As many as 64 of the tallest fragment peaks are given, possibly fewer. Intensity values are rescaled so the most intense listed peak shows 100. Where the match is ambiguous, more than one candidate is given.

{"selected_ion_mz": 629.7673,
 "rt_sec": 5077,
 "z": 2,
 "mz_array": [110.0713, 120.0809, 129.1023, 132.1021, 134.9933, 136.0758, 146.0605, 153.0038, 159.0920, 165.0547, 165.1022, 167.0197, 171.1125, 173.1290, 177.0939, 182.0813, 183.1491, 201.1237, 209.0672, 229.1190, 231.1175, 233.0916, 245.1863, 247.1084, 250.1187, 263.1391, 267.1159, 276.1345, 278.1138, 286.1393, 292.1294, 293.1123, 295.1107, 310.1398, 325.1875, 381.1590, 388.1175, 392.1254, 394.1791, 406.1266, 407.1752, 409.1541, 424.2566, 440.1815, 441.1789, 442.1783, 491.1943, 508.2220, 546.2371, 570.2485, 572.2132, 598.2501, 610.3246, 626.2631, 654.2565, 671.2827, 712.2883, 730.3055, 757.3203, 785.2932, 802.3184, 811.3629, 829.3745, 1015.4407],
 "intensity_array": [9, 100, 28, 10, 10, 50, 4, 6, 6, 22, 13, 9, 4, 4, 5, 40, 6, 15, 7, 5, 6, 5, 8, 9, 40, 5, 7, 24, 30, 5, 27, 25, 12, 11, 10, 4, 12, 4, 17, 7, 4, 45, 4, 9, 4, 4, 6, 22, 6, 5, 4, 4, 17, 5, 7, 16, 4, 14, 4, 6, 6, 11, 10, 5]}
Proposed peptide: NYMVYMFQY (0.99)
Modified residues: none
Formula: C60H79N11O15S2
Monoisotopic mass: 1257.5199 Da
Backbone bonds with an ion: 6 of 8
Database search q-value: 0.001
Protein: Glyceraldehyde-3-phosphate dehydrogenase (GAPDH, P04406)
Protein positions: 41-49
Species: Homo sapiens
Precursor neutral mass: 1257.520 Da
Order not shown by the fragments: N1-Y2, M6-F7
Peak labels: 182.0813 [y1], 310.1398 [y2], 278.1138 [b2], 409.1541 [b3], 508.2220 [b4], 671.2827 [b5], 292.1294 [y2-H2O], 293.1123 [y2-NH3], 440.1815 [y3-NH3], 392.1254 [b3-NH3], 491.1943 [b4-NH3], 654.2565 [b5-NH3], 785.2932 [b6-NH3], 250.1187 [a2], 381.1590 [a3], 231.1175 [int MV], 263.1391 [int VY], 267.1159 [int YM-CO], 276.1345 [int FQ], 295.1107 [int YM], 394.1791 [int YMV], 407.1752 [int MFQ], 442.1783 [int YMF], 120.0809 [imm. F], 136.0758 [imm. Y]

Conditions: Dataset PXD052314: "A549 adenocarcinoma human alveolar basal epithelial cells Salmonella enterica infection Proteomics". The study covers Escherichia coli and Homo sapiens. The study asks whether proteasome-derived peptides act as antimicrobial defense peptides and how proteasome composition changes during bacterial infection. A549 lung epithelial cells were infected with Salmonella enterica for 1 or 4 hours in triplicate and analysed by whole-cell shotgun proteomics, peptidomics of proteasome-derived peptides (MAPP) and proteasome pull-down proteomics. Experimental condition: strain: A549; material: cells. Sample preparation did not include digestion with a protease. Fragmentation was carried out by HCD, with Orbitrap Exploris 480 as the instrument.